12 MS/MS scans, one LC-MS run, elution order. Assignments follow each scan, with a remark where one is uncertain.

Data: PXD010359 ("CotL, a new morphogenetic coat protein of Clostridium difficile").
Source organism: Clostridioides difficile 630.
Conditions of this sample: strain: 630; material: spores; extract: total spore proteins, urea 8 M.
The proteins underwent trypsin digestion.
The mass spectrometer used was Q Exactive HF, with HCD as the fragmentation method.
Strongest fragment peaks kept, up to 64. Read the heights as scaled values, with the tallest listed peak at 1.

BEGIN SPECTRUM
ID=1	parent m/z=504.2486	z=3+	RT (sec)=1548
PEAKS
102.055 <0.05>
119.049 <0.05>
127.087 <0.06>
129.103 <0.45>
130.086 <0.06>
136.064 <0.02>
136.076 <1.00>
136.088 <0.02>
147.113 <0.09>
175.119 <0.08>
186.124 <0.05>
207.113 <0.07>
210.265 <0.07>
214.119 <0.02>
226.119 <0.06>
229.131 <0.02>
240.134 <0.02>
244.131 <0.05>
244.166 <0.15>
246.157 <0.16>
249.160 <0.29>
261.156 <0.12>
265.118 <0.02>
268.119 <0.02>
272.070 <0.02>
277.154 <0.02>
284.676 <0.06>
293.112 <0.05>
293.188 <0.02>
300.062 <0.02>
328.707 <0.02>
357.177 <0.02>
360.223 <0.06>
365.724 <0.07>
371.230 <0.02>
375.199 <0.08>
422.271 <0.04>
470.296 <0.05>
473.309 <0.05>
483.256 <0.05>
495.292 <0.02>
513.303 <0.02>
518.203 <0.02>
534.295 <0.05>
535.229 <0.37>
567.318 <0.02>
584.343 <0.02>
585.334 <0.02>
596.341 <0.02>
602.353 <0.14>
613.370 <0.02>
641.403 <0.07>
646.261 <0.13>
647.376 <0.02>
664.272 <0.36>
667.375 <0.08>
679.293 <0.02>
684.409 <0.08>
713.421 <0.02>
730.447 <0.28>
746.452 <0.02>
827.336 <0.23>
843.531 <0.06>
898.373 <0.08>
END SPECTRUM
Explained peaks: 136.08 -> imm. Y, 535.23 -> y4+, 664.27 -> y5+, 827.34 -> y6+, 246.16 -> y2+, 646.26 -> y5-H2O+, 175.12 -> y1+, 898.37 -> y7+, 375.20 -> y3+, 684.41 -> b6+, 667.38 -> b6-NH3+, 293.11 -> internal YE, 102.06 -> imm. E, 483.26 -> b4-NH3+, 518.20 -> y4-NH3+, 265.12 -> internal YE-CO, 268.12 -> y4++, 613.37 -> b5+, 596.34 -> b5-NH3+, 229.13 -> y2-NH3+
Peptide call: KK(carb)EALAYEC(cam)EAR (confidence 75%); (carb)-KKEALAYEC(cam)EAR (confidence 15%)
Organism: Clostridioides difficile

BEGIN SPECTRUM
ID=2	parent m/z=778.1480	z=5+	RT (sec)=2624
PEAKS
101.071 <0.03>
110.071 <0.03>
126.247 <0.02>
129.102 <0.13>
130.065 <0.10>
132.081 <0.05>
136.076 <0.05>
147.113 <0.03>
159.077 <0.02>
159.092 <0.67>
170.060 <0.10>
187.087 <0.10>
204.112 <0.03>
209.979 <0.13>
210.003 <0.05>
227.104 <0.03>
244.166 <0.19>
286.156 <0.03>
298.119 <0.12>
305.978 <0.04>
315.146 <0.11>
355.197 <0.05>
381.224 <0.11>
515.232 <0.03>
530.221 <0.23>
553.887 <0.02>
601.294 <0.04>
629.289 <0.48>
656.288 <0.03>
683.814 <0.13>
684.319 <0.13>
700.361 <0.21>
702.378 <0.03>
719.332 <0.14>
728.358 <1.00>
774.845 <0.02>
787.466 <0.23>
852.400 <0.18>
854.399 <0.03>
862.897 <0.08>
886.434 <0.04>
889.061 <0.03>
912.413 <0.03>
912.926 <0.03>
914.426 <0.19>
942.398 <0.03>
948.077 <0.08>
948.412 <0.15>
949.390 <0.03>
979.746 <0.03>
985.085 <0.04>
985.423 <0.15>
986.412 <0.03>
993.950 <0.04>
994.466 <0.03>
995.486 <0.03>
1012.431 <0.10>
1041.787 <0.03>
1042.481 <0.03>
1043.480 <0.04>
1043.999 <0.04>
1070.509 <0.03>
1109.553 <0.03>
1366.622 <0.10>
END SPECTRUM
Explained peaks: 728.36 -> b6+, 159.09 -> imm. W, 629.29 -> b5+, 530.22 -> b4+, 700.36 -> a6+, 914.43 -> b7+, 244.17 -> y2+, 852.40 -> y7+, 948.41 -> y24+++ 13C, 985.42 -> y17-NH3++, 719.33 -> y12++, 684.32 -> y11++ 13C, 129.10 -> y1-H2O+, 683.81 -> y11++, 381.22 -> y3+, 315.15 -> b5++, 1366.62 -> y11+, 1012.43 -> y8+, 862.90 -> y15++, 948.08 -> y24+++, 355.20 -> internal PEK, 136.08 -> imm. Y, 886.43 -> a7+, 1043.48 -> y18++, 993.95 -> y17++, 601.29 -> a5+, 656.29 -> y5+, 147.11 -> y1+, 912.41 -> y16++, 110.07 -> imm. H, 949.39 -> b15++, 101.07 -> imm. Q, 1042.48 -> b8+, 286.16 -> internal VW, 159.08 -> internal GT, 774.85 -> y13-H2O++
Peptide call: RDEEVVWQC(cam)QNC(cam)GHVYVGTEAPEKC(cam)PVC(cam)DHPK isolated at M+3 (confidence 95%)
PTMs: carbamidomethylation on C9, carbamidomethylation on C12, carbamidomethylation on C25 and carbamidomethylation on C28; Chemical formula: C163H247N49O54S4; Monoisotopic mass: 3882.6971 Da; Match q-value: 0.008; Organism: Clostridioides difficile; Order not shown by the fragments: R1-E4, C9-H14, G18-E20, P22-K24, P26-V27, C28-D29

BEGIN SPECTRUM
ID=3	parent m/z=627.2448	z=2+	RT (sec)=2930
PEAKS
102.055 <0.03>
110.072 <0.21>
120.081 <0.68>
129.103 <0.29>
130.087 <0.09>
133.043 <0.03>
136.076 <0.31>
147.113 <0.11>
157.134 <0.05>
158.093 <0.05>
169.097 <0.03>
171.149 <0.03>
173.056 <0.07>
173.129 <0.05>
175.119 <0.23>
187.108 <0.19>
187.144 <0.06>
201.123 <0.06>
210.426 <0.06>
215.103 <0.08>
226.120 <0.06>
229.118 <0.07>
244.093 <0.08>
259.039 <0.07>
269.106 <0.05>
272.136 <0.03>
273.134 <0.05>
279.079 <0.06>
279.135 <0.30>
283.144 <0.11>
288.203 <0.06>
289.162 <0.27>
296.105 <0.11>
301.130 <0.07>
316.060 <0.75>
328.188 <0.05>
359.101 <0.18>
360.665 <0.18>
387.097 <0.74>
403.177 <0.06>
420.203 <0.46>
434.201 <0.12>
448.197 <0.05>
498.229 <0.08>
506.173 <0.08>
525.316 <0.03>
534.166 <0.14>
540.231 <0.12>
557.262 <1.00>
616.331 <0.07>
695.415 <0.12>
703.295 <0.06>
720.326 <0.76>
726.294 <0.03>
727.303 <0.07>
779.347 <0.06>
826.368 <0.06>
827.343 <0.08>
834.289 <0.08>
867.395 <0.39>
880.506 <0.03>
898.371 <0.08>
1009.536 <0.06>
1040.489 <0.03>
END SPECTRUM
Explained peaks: 557.26 -> y4+, 720.33 -> y5+, 316.06 -> b3+, 387.10 -> b4+, 120.08 -> imm. F, 420.20 -> y3+, 867.40 -> y6+, 136.08 -> imm. Y, 289.16 -> y2+, 175.12 -> y1+, 110.07 -> imm. H, 359.10 -> a4+, 360.67 -> y5++, 534.17 -> b5+, 540.23 -> y4-NH3+, 434.20 -> y6++, 498.23 -> y8++, 244.09 -> internal DGA, 834.29 -> b7+, 506.17 -> a5+, 173.06 -> internal DG, 259.04 -> b2+, 301.13 -> internal YH, 703.30 -> y5-NH3+, 403.18 -> y3-NH3+, 448.20 -> internal FYH, 269.11 -> internal HM, 158.09 -> y1-NH3+, 273.13 -> internal YH-CO, 272.14 -> y2-NH3+
Peptide call: C(pyrocam)DGAFYHMNR (confidence 75%)

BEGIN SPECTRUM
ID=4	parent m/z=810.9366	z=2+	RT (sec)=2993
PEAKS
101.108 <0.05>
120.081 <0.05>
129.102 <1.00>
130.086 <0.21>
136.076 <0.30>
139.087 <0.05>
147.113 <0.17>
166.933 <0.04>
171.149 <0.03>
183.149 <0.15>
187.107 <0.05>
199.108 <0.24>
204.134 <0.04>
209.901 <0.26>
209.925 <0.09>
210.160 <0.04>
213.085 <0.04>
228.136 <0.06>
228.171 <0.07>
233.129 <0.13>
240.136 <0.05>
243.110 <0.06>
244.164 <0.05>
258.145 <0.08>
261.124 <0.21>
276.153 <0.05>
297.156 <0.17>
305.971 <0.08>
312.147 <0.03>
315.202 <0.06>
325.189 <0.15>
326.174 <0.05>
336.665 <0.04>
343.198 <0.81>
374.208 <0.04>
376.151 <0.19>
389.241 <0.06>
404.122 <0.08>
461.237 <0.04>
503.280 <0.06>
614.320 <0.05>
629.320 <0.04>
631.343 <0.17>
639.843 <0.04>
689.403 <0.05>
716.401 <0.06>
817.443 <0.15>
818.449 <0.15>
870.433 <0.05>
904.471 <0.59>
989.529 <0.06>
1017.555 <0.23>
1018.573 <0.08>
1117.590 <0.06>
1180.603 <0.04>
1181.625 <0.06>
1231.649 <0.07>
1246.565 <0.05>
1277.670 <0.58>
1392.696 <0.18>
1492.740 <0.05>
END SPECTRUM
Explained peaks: 129.10 -> y1-H2O+, 343.20 -> b3+, 904.47 -> y8+, 1277.67 -> y11+, 136.08 -> imm. Y, 1017.56 -> y9+, 261.12 -> internal PY, 130.09 -> y1-NH3+, 376.15 -> internal DPY, 1392.70 -> y12+, 147.11 -> y1+, 631.34 -> y5+, 818.45 -> y7+ 13C, 325.19 -> b3-H2O+, 817.44 -> y7+, 233.13 -> internal PY-CO, 258.15 -> y2-H2O+, 1231.65 -> b11+, 228.17 -> b2+, 243.11 -> internal QN, 315.20 -> a3+, 989.53 -> b9+, 716.40 -> b6+, 503.28 -> y4+, 1117.59 -> b10+, 389.24 -> y3+, 228.14 -> internal VQ, 187.11 -> internal SV, 326.17 -> b3-NH3+, 101.11 -> a1+, 276.15 -> y2+, 614.32 -> y5-NH3+, 1180.60 -> y10+, 461.24 -> internal PYIS, 210.16 -> b2-H2O+, 374.21 -> internal PYI, 213.09 -> internal DP
Peptide call: KVDPYISSVQNLEK isolated at M+1 (confidence 99%)
PTMs: none; Chemical formula: C72H118N18O24; Monoisotopic mass: 1618.8566 Da; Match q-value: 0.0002; Organism: Clostridioides difficile; Order not shown by the fragments: K1-V2, S8-V9

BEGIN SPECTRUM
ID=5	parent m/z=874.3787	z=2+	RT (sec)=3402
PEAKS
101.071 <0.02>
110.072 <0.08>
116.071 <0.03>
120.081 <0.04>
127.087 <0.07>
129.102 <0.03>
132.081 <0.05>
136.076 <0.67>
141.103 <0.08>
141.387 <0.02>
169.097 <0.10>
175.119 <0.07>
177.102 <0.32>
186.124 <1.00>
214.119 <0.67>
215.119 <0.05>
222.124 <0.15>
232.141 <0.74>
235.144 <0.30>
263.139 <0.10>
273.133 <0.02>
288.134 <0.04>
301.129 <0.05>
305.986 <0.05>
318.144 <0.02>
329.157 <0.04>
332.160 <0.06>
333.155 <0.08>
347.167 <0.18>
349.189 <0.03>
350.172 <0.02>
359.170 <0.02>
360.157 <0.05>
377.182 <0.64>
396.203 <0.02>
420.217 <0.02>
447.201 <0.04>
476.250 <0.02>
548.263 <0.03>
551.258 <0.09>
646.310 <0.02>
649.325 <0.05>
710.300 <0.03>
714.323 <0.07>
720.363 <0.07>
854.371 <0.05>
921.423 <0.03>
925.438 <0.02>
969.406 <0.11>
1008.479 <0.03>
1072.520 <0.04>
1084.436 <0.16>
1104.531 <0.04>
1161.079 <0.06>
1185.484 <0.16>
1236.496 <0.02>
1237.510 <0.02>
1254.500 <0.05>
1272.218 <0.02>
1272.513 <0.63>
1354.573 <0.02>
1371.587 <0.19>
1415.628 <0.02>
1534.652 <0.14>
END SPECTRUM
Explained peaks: 186.12 -> a2+, 232.14 -> y2+, 136.08 -> imm. Y, 214.12 -> b2+, 377.18 -> b3+, 235.14 -> internal VY-CO, 1371.59 -> y13+, 1185.48 -> y11+, 1084.44 -> y10+, 1534.65 -> y14+, 969.41 -> y9+, 263.14 -> internal VY, 175.12 -> y1+, 332.16 -> internal YVS-H2O, 1254.50 -> y12-H2O+, 360.16 -> b3-NH3+, 854.37 -> y8+, 120.08 -> imm. F, 329.16 -> y3+, 349.19 -> a3+, 359.17 -> b3-H2O+, 350.17 -> internal YVS, 476.25 -> b4+
Peptide call: NVYVSTDDGTYGFN(-nh3)GR (confidence 70%)

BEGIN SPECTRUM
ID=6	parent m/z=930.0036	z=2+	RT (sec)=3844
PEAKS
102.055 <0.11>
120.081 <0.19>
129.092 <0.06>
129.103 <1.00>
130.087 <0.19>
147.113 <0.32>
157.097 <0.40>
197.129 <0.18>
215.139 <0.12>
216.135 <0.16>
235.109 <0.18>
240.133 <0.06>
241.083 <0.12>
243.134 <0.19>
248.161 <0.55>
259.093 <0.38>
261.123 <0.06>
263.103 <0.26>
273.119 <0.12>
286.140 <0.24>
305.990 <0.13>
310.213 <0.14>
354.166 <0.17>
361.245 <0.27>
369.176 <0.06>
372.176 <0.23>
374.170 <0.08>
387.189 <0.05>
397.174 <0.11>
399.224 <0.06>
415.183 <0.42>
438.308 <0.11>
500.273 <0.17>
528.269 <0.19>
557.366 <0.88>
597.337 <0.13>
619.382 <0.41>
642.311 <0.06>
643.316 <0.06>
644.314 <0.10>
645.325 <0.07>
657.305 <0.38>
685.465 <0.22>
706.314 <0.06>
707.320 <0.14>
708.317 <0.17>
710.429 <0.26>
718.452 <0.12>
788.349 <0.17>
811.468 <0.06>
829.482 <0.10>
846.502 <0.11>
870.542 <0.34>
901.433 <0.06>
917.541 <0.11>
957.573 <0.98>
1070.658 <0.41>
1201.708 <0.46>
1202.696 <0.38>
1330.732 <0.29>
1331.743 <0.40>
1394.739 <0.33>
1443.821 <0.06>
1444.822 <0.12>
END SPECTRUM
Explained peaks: 129.10 -> a2+, 957.57 -> y9+, 557.37 -> y5+, 248.16 -> y2+, 1201.71 -> y11+, 415.18 -> b4+, 1070.66 -> y10+, 157.10 -> b2+, 1331.74 -> y12+ 13C, 657.31 -> b6+, 259.09 -> internal EE, 870.54 -> y8+, 147.11 -> y1+, 1330.73 -> y12+, 361.25 -> y3+, 286.14 -> b3+, 372.18 -> internal EEL, 685.47 -> y6+, 528.27 -> b5+, 243.13 -> internal EL, 130.09 -> y1-NH3+, 197.13 -> internal PV, 500.27 -> a5+, 354.17 -> internal EEL-H2O, 788.35 -> b7+, 310.21 -> internal PVI, 273.12 -> internal SGQ, 1444.82 -> y13+ 13C, 241.08 -> internal EE-H2O, 215.14 -> internal IT, 102.06 -> imm. E, 438.31 -> internal KPVI, 397.17 -> b4-H2O+, 901.43 -> b8+, 1443.82 -> y13+, 387.19 -> a4+
Peptide call: GVEELEMISGQKPVITK isolated at M+1 (confidence 99%)
PTMs: none; Chemical formula: C81H140N20O27S; Monoisotopic mass: 1856.9918 Da; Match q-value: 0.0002; Organism: Clostridioides difficile; Order not shown by the fragments: G1-V2, G10-Q11, P13-V14

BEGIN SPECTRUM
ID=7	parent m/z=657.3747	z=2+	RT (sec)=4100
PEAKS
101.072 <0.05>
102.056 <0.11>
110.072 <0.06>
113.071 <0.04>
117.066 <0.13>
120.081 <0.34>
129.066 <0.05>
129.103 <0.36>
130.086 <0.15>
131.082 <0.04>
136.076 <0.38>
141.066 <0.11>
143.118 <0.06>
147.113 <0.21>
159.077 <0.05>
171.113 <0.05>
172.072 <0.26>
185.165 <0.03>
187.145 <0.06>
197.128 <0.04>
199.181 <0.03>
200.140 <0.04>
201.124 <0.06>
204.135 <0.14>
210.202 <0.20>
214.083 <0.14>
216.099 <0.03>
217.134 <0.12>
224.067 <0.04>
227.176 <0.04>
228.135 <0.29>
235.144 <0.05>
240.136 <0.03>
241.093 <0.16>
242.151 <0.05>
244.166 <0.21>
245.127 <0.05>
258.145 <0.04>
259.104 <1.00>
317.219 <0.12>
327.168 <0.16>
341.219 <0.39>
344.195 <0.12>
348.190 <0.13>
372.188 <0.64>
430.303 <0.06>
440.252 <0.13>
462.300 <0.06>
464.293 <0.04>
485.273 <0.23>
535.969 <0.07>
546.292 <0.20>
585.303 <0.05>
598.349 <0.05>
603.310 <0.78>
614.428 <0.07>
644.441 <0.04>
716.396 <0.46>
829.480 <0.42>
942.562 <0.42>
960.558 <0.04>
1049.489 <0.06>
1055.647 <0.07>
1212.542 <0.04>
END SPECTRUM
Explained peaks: 259.10 -> b2+, 603.31 -> y7+, 372.19 -> b3+, 716.40 -> y8+, 942.56 -> y10+, 829.48 -> y9+, 341.22 -> internal NIL, 129.10 -> y1-H2O+, 228.14 -> internal NI, 485.27 -> b4+, 147.11 -> y1+, 546.29 -> y6+, 241.09 -> b2-H2O+, 130.09 -> y1-NH3+, 204.14 -> y2+, 348.19 -> y4+, 117.07 -> a1+, 344.20 -> a3+, 141.07 -> internal TG-H2O, 1055.65 -> y11+, 143.12 -> internal LG-CO, 171.11 -> internal LG, 585.30 -> y7-H2O+, 159.08 -> internal TG, 227.18 -> internal IL, 131.08 -> internal TG-CO, 200.14 -> internal NI-CO, 199.18 -> internal IL-CO
Peptide call: (cam)-SNILLLGPTGSGK (confidence 75%)

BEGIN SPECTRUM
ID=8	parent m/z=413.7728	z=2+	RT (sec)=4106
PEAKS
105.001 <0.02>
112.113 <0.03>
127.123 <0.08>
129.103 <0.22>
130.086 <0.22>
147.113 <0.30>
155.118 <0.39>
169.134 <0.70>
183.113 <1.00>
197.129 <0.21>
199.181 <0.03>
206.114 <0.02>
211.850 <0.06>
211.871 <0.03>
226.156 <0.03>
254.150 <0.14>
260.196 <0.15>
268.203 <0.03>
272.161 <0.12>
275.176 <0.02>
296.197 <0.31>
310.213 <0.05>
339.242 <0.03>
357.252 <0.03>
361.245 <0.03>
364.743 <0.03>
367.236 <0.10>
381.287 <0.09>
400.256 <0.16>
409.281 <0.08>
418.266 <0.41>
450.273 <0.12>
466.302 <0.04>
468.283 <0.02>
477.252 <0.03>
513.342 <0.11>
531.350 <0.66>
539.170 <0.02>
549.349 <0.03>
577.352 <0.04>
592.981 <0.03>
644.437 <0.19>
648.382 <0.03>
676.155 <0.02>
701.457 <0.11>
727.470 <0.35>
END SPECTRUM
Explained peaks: 183.11 -> b2+, 531.35 -> y5+, 418.27 -> y4+, 155.12 -> a2+, 296.20 -> b3+, 147.11 -> y1+, 129.10 -> y1-H2O+, 130.09 -> y1-NH3+, 644.44 -> y6+, 400.26 -> y4-H2O+, 260.20 -> y2+, 254.15 -> internal IGT-H2O, 272.16 -> internal IGT, 513.34 -> y5-H2O+, 701.46 -> y7+, 381.29 -> a4+, 409.28 -> b4+, 466.30 -> b5+, 268.20 -> a3+, 361.25 -> y3+
Peptide call: (+26)-VGLIGTIK (confidence 85%)
PTMs: an acetaldehyde adduct on the N-terminus; Monoisotopic mass: 825.5324 Da; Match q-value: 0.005; Organism: Clostridioides difficile; Order not shown by the fragments: none

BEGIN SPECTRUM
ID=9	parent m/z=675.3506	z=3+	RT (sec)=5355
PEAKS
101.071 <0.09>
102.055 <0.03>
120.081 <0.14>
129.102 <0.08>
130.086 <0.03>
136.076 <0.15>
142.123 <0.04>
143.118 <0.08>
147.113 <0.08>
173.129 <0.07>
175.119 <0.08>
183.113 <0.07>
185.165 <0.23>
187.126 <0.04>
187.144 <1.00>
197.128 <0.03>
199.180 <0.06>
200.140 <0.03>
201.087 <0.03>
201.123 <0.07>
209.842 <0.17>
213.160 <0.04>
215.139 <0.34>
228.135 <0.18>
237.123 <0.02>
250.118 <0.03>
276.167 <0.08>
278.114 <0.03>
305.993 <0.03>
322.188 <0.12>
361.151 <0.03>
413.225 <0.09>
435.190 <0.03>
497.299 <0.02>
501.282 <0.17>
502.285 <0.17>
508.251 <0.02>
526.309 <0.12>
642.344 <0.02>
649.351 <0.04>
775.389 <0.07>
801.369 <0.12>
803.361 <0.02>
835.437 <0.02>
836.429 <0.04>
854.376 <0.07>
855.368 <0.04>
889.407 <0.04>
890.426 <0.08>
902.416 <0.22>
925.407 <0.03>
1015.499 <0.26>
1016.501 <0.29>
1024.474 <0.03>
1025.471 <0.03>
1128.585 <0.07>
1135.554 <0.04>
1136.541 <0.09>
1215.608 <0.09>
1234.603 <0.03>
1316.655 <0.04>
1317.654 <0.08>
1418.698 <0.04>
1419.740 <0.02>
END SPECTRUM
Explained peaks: 187.14 -> a2+, 215.14 -> b2+, 1016.50 -> y8+ 13C, 1015.50 -> y8+, 902.42 -> y7+, 228.14 -> internal LN, 136.08 -> imm. Y, 526.31 -> y4+, 801.37 -> y6+, 413.23 -> y3+, 1215.61 -> y10+, 175.12 -> y1+, 276.17 -> y2+, 1317.65 -> y11+ 13C, 1128.59 -> y9+, 173.13 -> internal SI-CO, 183.11 -> internal SI-H2O, 201.12 -> internal SI, 1316.66 -> y11+, 278.11 -> internal NY, 250.12 -> internal NY-CO, 197.13 -> b2-H2O+, 200.14 -> internal LN-CO, 508.25 -> y8++
Peptide call: TILNYTTSILTC(cam)DIHTR isolated at M+2 (confidence 98%)
PTMs: carbamidomethylation on C12; Chemical formula: C87H144N24O29S; Monoisotopic mass: 2021.0252 Da; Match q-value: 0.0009; Organism: Clostridioides difficile; Order not shown by the fragments: T1-I2, L3-T6, C12-D13

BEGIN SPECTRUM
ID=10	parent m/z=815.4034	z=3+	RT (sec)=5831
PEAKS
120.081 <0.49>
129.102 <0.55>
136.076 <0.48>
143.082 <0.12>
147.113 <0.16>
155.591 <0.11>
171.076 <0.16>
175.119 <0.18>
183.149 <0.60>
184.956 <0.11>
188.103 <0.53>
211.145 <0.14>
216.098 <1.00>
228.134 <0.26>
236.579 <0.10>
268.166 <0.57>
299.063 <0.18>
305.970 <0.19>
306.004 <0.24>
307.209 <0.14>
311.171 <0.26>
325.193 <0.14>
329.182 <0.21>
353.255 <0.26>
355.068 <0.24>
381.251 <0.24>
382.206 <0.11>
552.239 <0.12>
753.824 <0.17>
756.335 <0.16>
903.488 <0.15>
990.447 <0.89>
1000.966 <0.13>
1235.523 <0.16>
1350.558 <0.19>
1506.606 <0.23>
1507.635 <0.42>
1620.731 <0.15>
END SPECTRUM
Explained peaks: 216.10 -> b2+, 990.45 -> y8+, 183.15 -> internal PI-CO, 268.17 -> internal PIG, 188.10 -> a2+, 120.08 -> imm. F, 228.13 -> internal LN, 311.17 -> b3-H2O+, 381.25 -> internal PIGI, 329.18 -> b3+, 1350.56 -> y11+, 175.12 -> y1+, 753.82 -> y13++, 1235.52 -> y10+, 756.34 -> y6+, 211.15 -> internal PI, 552.24 -> y4+, 382.21 -> internal NPIG
Peptide call: NTLNPIGIIGVDNMPHGFDFDR isolated at M+2 (confidence 90%)
PTMs: none; Chemical formula: C108H164N30O33S; Monoisotopic mass: 2441.1798 Da; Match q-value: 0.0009; Organism: Clostridioides difficile; Order not shown by the fragments: N1-T2, N4-I9, G10-V11, N13-M14, P15-H16, G17-F18, D19-D21

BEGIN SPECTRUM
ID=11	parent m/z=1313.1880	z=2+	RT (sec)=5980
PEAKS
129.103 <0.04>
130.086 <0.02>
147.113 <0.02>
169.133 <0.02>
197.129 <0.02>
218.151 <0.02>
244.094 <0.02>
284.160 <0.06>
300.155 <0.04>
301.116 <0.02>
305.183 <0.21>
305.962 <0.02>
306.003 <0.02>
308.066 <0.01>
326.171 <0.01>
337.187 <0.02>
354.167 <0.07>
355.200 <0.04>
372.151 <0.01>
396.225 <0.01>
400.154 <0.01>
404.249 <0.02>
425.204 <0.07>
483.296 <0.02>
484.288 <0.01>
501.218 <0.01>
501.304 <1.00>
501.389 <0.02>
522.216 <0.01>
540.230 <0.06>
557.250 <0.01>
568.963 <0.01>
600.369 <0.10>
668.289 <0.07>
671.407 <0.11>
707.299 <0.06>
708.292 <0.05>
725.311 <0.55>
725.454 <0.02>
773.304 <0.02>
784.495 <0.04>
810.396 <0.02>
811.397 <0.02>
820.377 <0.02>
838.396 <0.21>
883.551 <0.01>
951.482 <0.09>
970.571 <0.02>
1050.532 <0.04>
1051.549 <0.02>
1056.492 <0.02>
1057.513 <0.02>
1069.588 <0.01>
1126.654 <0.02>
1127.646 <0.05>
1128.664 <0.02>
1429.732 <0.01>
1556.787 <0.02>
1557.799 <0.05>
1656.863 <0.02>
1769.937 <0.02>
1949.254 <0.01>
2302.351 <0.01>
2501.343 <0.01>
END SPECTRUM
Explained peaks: 501.30 -> y5+, 725.31 -> b7-NH3+, 305.18 -> y3+, 838.40 -> b8-NH3+, 671.41 -> y7+, 600.37 -> y6+, 951.48 -> b9-NH3+, 354.17 -> b3-NH3+, 668.29 -> b6-NH3+, 425.20 -> b4-NH3+, 540.23 -> b5-NH3+, 284.16 -> internal PVS, 1557.80 -> y15+ 13C, 1050.53 -> b10-NH3+, 784.50 -> y8+, 300.16 -> internal LAD, 355.20 -> internal PVSA, 129.10 -> y1-H2O+, 483.30 -> y5-H2O+, 218.15 -> y2+, 244.09 -> internal DQ, 197.13 -> internal VP, 301.12 -> internal DQG, 169.13 -> internal VP-CO, 130.09 -> y1-NH3+, 147.11 -> y1+, 1126.65 -> y12+, 1556.79 -> y15+, 404.25 -> y4+, 557.25 -> b5+, 883.55 -> y9+, 372.15 -> internal ADQG
Peptide call: QELADQGLLVEDWGGEVIAVPVSAK isolated at M+2 (confidence 98%)
PTMs: none; Chemical formula: C117H187N29O39; Monoisotopic mass: 2622.3541 Da; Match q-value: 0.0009; Organism: Clostridioides difficile; Order not shown by the fragments: Q1-D5, Q6-V10, E11-W13, G14-E16

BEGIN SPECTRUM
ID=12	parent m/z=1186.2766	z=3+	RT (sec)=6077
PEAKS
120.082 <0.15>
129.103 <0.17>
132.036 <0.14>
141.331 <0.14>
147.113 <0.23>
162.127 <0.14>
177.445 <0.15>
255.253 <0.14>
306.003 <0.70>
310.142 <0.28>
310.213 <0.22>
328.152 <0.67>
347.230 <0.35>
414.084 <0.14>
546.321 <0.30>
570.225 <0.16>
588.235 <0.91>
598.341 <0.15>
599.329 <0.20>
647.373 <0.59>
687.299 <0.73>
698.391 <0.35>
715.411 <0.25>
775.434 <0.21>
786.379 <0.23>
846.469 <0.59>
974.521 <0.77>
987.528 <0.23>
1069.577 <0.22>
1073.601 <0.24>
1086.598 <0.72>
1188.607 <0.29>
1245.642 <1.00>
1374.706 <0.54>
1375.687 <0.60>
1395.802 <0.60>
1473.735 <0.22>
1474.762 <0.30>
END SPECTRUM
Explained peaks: 1245.64 -> y12+, 588.24 -> internal PETME, 974.52 -> y9+, 687.30 -> internal PETMEV, 1086.60 -> b11+, 328.15 -> internal PET, 1395.80 -> b14+, 647.37 -> y6+, 846.47 -> y8+, 1374.71 -> y13+, 698.39 -> b7-NH3+, 347.23 -> y3+, 546.32 -> y5+, 1188.61 -> y11+, 310.14 -> internal PET-H2O, 715.41 -> b7+, 1073.60 -> y10+, 147.11 -> y1+, 987.53 -> b10+, 1473.74 -> y14+, 1069.58 -> b11-NH3+, 310.21 -> internal VPL, 775.43 -> y7+, 599.33 -> b6-NH3+, 129.10 -> y1-H2O+, 120.08 -> imm. F, 598.34 -> b6-H2O+
Peptide call: AGNLLFVSGQVPLVPETMEVVEGDVQAQTAQSLK isolated at M+2 (confidence 90%)
PTMs: none; Chemical formula: C156H256N40O52S; Monoisotopic mass: 3553.8338 Da; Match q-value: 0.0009; Organism: Clostridioides difficile; Order not shown by the fragments: A1-V7, S8-Q10, P12-V14, P15-V20, A30-Q31, S32-L33